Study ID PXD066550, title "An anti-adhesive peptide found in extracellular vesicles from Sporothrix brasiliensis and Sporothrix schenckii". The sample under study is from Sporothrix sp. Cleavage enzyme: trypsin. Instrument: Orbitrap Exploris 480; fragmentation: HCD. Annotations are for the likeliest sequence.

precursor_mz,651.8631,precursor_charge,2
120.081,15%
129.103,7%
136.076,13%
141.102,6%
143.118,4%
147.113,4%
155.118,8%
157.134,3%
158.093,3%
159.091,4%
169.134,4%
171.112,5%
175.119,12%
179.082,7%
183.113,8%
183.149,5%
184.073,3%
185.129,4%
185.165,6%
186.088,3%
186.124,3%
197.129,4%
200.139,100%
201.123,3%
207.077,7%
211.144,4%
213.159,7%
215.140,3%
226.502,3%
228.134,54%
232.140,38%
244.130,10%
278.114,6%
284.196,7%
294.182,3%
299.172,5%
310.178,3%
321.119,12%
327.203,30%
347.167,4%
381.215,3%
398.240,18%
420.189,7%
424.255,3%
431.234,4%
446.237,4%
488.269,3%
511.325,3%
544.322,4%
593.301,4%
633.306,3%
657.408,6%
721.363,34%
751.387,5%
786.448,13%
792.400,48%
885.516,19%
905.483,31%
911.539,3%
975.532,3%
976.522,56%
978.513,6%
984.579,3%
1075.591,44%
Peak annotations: 175.119 [y1 +R] | 232.140 [y2 +G] | 347.167 [y3 +D] | 446.237 [y4 +V] | 593.301 [y5 +F] | 721.363 [y7 +AG] | 792.400 [y8 +A] | 905.483 [y9 +L] | 976.522 [y10 +A] | 1075.591 [y11 +V] | 228.134 [b2 +NI] | 327.203 [b3 +V] | 398.240 [b4 +A] | 511.325 [b5 +L] | 158.093 [y1-NH3] | 310.178 [b3-NH3] | 381.215 [b4-NH3] | 200.139 [a2] | 143.118 [int VA-CO] | 157.134 [int AL-CO] | 171.112 [int VA] | 185.129 [int AL] | 185.165 [int IV-CO] | 213.159 [int IV] | 284.196 [int IVA] | 120.081 [immonium F]
Likeliest peptide: NIVALAAGFVDGR
Match confidence: firm, 99%
Other candidates: none in contention
Formula: C58H95N17O17; Monoisotopic mass: 1301.7092 Da; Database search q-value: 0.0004